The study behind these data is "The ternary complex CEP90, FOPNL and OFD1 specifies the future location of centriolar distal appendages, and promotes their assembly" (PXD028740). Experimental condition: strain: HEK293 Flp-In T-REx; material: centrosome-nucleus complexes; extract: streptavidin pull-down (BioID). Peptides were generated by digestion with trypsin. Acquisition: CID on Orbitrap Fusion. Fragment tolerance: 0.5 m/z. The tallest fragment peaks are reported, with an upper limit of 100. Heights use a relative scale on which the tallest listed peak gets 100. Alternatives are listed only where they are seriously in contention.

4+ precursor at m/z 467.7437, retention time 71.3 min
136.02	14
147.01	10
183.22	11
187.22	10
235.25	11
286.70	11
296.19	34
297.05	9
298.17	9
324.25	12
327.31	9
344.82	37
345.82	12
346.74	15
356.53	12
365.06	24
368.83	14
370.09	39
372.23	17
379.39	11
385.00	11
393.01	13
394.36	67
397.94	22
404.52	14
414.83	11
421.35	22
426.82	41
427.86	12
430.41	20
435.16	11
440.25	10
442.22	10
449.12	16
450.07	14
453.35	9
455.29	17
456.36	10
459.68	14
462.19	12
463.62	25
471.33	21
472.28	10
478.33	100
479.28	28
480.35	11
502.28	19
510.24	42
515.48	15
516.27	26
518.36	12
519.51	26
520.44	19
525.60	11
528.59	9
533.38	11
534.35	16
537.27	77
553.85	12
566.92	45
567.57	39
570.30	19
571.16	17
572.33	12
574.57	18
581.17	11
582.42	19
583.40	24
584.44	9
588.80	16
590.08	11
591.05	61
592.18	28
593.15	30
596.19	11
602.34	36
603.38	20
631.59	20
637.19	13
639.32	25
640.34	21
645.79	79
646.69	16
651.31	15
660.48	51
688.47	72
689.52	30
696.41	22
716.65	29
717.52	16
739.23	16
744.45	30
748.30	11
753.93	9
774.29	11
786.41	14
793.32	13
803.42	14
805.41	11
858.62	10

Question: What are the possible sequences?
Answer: C(cam)YLGPHLSHDPILFAK - 0.99

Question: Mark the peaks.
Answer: 136.02 immonium Y, 147.01 y1, 344.82 y6++, 365.06 y3, 394.36 b10+++, 426.82 y11+++ or b11+++, 478.33 y4, 479.28 y4 M+1, 533.38 b9++, 639.32 b11++ or y11++, 688.47 y6, 689.52 y6 M+1, 803.42 y7

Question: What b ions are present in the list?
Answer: b9 and b10.

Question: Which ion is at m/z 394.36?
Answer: m/z 394.36 represents b10+++, namely the first 10 residues (CYLGPHLSHD), charge 3+.

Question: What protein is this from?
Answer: THO complex subunit 2 (THOC2, Q8NI27), residues 436 to 451.